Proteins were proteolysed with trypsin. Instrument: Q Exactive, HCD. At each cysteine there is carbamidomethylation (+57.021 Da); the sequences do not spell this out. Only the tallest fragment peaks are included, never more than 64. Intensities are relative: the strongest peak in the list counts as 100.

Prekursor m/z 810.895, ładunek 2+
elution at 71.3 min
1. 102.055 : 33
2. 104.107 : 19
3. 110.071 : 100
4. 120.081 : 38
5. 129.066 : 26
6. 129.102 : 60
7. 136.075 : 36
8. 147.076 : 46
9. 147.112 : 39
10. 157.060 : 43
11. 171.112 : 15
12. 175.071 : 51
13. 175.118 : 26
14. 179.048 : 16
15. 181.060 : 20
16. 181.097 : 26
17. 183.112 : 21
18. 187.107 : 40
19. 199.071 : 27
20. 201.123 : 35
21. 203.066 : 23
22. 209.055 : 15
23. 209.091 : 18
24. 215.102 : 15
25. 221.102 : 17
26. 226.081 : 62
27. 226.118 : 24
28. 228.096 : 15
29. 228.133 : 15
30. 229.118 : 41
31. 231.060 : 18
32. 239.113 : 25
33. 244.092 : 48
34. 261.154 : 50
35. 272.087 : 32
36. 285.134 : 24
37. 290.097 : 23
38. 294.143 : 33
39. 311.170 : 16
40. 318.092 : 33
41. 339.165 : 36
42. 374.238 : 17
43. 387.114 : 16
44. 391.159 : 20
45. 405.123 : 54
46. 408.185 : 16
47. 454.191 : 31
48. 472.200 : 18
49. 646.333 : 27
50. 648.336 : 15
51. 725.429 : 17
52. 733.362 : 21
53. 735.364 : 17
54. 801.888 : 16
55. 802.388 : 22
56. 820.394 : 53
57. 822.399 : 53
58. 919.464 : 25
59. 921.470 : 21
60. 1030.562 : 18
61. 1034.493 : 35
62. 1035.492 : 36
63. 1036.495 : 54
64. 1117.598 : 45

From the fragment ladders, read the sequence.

The precursor ion (m/z 810.895, charge 2+) has a neutral mass of 1619.775 Da.

y series from the C-terminal end, starting value H2O + H+ (19.018):
y1 147.112: +128.094 = K
y2 261.154: +114.042 = N
y3 374.238: +113.084 = L/I
y(n) 725.429: +351.191 = unidentified residues
y(n) 1030.562: +305.133 = unidentified residues
y(n) 1117.598: +87.036 = S
From the final y ion to the full peptide (MH+): 503.18 = unidentified residues

Reading the b ions from the N-terminus, with a proton (1.007) as the start:
b2 175.071: +174.064 = a gap consistent with S + S
b3 290.097: +115.026 = D
b4 405.123: +115.026 = D

The complement of y 1117.598 lies 99.07 from b 405.123: V

What the steps support is [174.064]DDVS[305.133][351.191]LNK; they leave the rest open. Leu and Ile weigh the same, so both are written L.

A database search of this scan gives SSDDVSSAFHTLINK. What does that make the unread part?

174.064 Da is SS, whose residues add up to 174.064.
305.133 Da is SAF, whose residues add up to 305.138.
351.191 Da is HTL, whose residues add up to 351.191.
Its calculated mass is 1619.779 Da, and the precursor gives 1619.775.

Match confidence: 99%
Ions assigned:
| m/z | ion |
|---|---|
| 110.07 | H immonium |
| 120.08 | F immonium |
| 129.10 | y1-H2O |
| 147.08 | a2 |
| 147.11 | y1 |
| 157.06 | b2-H2O |
| 175.07 | b2 |
| 261.15 | y2 |
| 272.09 | b3-H2O |
| 290.10 | b3 |
| 318.09 | internal SDD |
| 374.24 | y3 |
| 387.11 | b4-H2O |
| 405.12 | b4 |
| 725.43 | y6 |
| 801.89 | p-H2O²⁺ |
| 802.39 | p-NH3²⁺ |
| 1030.56 | y9 |
| 1117.60 | y10 |